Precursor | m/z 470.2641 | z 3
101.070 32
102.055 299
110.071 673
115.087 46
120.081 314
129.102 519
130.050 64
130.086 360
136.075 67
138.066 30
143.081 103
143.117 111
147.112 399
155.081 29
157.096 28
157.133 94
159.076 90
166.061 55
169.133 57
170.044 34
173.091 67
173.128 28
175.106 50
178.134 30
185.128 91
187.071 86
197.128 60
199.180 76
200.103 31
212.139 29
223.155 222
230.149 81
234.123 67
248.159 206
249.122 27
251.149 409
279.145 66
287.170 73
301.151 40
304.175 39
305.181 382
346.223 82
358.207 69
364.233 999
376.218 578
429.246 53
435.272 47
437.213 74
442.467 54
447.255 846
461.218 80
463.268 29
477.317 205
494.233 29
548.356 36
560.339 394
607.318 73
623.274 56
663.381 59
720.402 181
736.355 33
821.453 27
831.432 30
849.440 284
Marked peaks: {"y1": 147.112, "y2": 248.159, "y3": 305.181, "y4": 376.218, "y5": 447.255, "y6": 560.339, "b3": 364.233, "b4": 477.317, "b5": 548.356, "b6": 663.381, "b7": 720.402, "b8": 849.440, "y1-H2O": 129.102, "y1-NH3": 130.086, "y2-H2O": 230.149, "y3-H2O": 287.170, "y4-H2O": 358.207, "y5-H2O": 429.246, "b3-H2O": 346.223, "b8-H2O": 831.432, "a2": 199.180, "a8": 821.453, "internal AA-CO": 115.087, "internal AA": 143.081, "internal IA-CO": 157.133, "internal GT": 159.076, "internal IA": 185.128, "internal AD": 187.071, "internal AAG": 200.103, "internal IH-CO": 223.155, "internal IH": 251.149, "internal AAGT": 301.151, "internal IHIA": 435.272, "internal HIAD": 437.213, "Imm-E": 102.055, "Imm-H": 110.071}
Proposed peptide: IIHIADGELAAGTK - 0.90; alternatively IHIIADGELAAGTK - 0.05
The order of two neighbouring residues is in doubt.
Mods: none
Theoretical neutral mass: 1407.7722 Da
Precursor error: -1.2 ppm
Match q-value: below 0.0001
From protein: Alanine--tRNA ligase (HMPREF9195_02221, A0AA87TFK0)
Residues: 76-89
Precursor neutral mass: 1407.770 Da

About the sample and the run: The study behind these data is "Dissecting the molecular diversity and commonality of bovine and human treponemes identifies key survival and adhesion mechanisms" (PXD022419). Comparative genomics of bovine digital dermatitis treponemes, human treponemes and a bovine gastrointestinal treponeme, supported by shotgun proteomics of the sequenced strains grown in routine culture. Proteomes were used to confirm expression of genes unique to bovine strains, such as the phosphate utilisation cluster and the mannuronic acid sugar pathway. The sample: material: cell pellet. The protease here was trypsin. Source instrument: Q Exactive.